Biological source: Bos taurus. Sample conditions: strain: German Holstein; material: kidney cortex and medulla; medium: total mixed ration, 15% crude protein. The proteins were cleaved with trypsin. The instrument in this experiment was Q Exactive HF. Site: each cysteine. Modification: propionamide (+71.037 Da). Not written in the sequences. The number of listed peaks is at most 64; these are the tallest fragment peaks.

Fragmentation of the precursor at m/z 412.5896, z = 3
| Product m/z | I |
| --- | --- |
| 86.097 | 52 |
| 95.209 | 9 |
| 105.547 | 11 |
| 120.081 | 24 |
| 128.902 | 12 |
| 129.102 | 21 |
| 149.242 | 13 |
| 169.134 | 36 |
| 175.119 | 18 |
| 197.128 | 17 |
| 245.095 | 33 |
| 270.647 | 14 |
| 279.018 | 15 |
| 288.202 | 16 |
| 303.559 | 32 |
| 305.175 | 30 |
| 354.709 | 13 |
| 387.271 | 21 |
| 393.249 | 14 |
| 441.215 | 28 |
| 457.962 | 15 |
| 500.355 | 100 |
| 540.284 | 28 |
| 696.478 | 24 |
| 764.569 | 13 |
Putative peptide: VPVPM(ox)PVIVLR
How sure: 99%
Mods: oxidation on M5 | Monoisotopic mass: 1234.7472 Da | Error: -0.1 ppm | Intensity explained: 64% | Cleavages seen: 7 of 10 | Precursor neutral mass: 1234.747 Da
What each peak is: 86.097 [imm L/I], 169.134 [a2], 175.119 [y1], 197.128 [b2], 245.095 [int PM(ox)], 288.202 [y2], 387.271 [y3], 393.249 [b4], 441.215 [int PVPM(ox)], 500.355 [y4], 540.284 [b5], 696.478 [y6]